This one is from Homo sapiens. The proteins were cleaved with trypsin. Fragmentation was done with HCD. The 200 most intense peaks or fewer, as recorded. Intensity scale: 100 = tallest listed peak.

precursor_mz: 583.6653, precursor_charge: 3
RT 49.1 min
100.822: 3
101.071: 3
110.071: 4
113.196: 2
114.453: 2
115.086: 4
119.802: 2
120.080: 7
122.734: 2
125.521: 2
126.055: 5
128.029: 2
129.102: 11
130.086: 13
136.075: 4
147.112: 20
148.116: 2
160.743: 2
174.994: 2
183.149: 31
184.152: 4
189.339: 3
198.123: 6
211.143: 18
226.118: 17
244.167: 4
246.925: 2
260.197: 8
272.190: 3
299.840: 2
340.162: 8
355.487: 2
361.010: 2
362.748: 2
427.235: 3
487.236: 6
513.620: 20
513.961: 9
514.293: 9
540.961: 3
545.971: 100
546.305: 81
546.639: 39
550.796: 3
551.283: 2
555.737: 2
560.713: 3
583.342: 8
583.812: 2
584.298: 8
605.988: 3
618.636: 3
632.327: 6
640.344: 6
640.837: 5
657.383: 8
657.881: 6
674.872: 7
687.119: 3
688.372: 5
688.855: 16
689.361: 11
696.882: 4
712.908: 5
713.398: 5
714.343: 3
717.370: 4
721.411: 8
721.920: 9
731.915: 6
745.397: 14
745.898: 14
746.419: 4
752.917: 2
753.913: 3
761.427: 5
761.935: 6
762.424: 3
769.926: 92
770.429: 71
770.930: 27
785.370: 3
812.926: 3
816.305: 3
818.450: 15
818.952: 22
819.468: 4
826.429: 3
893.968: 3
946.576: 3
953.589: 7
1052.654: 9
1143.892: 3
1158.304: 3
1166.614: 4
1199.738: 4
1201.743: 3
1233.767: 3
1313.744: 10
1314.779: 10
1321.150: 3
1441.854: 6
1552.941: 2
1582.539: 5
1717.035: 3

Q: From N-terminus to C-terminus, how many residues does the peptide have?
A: 14 amino acid residues.

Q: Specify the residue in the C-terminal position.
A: Lysine, K.

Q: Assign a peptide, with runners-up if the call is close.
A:
1. LPPQNFVNFRYLIK - 0.99

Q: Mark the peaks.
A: 545.97 = y13^3 | 769.93 = y12^2 | 546.31 = y13^3 13C | 770.43 = y12^2 13C | 546.64 = y13^3 13C2 | 183.15 = a2 | 770.93 = y12^2 13C2 | 818.95 = y13^2 13C | 513.62 = y12^3 | 147.11 = y1 | 211.14 = b2 | 688.86 = b11^2 | 818.45 = y13^2 | 745.90 = b12^2 13C | 745.40 = b12^2 | 130.09 = y1-17 | 689.36 = b11^2 13C | 129.10 = y1-18 | 1313.74 = y10 | 260.20 = y2 | 340.16 = PQN internal | 657.38 = y10^2 | 721.41 = y11^2 | 120.08 = Imm-F | 657.88 = y10^2 13C | 761.94 = y12-17^2 13C | 761.43 = y12-17^2 | 136.08 = Imm-Y | 184.15 = a2 13C | 101.07 = Imm-Q | 148.12 = y1 13C